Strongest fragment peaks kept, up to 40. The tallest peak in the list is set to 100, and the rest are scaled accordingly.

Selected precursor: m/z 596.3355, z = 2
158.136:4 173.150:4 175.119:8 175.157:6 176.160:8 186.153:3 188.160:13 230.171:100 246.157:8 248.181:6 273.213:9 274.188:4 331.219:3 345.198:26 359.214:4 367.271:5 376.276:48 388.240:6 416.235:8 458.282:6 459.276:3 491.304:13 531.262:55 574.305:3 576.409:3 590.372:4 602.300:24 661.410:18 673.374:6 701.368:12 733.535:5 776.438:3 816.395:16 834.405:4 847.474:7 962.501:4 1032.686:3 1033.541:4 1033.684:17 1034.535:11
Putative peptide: (tmt)-DADAVDK(tmt), almost certain, 99%
PTMs: a TMT 6/10/11-plex tag on the N-terminus and a TMT 6/10/11-plex tag on K7; Matched intensity: 70%; Bond coverage: 6 of 6; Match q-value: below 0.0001; Source protein: Protein S100-A1 (S100a1, P56565); Organism: Mus musculus; Observed mass: 1190.656 Da
Ion assignments:
y1	376.276
y2	491.304
y3	590.372
y4	661.410
y5	776.438
y6	847.474
b1	345.198
b2	416.235
b3	531.262
b4	602.300
b5	701.368
b6	816.395
a2	388.240
a4	574.305
a5	673.374
intact tag	230.171

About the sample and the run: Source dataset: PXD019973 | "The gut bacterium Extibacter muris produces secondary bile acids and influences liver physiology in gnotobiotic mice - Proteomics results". Species sampled: Mus musculus. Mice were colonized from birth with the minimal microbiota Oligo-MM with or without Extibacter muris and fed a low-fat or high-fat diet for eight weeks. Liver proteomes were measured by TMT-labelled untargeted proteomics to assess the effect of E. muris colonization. Protein cleavage by trypsin. Analysis was carried out on Q Exactive HF.